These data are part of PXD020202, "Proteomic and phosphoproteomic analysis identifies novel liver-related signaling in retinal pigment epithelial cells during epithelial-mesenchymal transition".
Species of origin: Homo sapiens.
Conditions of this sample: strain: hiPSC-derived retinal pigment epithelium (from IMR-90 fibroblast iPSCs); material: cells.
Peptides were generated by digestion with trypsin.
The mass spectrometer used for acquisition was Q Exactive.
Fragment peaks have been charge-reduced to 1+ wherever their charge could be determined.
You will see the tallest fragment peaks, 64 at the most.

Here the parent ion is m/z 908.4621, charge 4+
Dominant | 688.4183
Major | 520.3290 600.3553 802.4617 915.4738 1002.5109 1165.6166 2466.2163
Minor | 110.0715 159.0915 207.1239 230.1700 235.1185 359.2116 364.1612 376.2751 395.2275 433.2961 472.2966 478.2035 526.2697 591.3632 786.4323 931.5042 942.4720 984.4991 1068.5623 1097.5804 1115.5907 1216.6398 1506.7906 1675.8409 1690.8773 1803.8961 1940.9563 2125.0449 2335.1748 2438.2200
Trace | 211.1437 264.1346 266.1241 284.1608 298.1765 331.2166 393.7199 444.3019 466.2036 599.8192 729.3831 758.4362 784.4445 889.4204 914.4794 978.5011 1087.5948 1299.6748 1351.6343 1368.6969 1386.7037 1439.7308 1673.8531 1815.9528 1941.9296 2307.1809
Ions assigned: 110.0715 [imm. H], 159.0915 [imm. W], 207.1239 [int HP-CO], 211.1437 [int PL], 230.1700 [cleaved tag], 235.1185 [int HP], 266.1241 [int GAH], 298.1765 [int SPL], 331.2166 [a1], 359.2116 [b1], 364.1612 [int PHE], 376.2751 [y1], 395.2275 [int PSPL], 433.2961 [y2], 444.3019 [a2], 472.2966 [b2], 478.2035 [int PHEN], 520.3290 [y3], 526.2697 [y8-NH3++], 591.3632 [y4], 600.3553 [b3], 688.4183 [y5], 758.4362 [a4], 784.4445 [y6-H2O], 786.4323 [b4], 802.4617 [y6], 914.4794 [y15++], 915.4738 [b5], 931.5042 [y7], 978.5011 [y17++], 984.4991 [b6-H2O], 1002.5109 [b6], 1068.5623 [y8], 1087.5948 [a7], 1097.5804 [b7-H2O], 1115.5907 [b7], 1165.6166 [y9], 1216.6398 [b8], 1299.6748 [b9-H2O], 1386.7037 [b10-H2O], 1506.7906 [y12], 1673.8531 [y14-NH3], 1675.8409 [b13], 1690.8773 [y14], 1803.8961 [b15], 1940.9563 [b16], 2125.0449 [b18], 2307.1809 [a20], 2335.1748 [b20], 2438.2200 [a21], 2466.2163 [b21]
Candidates, best first:
  [+229.1629]-EIQWESLTTSAAEGAHPSPLMPHENPASGK[+229.1629]	almost certain
Theoretical neutral mass: 3629.8190 Da
Precursor mass error: +0.1 ppm
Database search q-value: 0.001
Species: Homo sapiens
Measured neutral mass: 3629.819 Da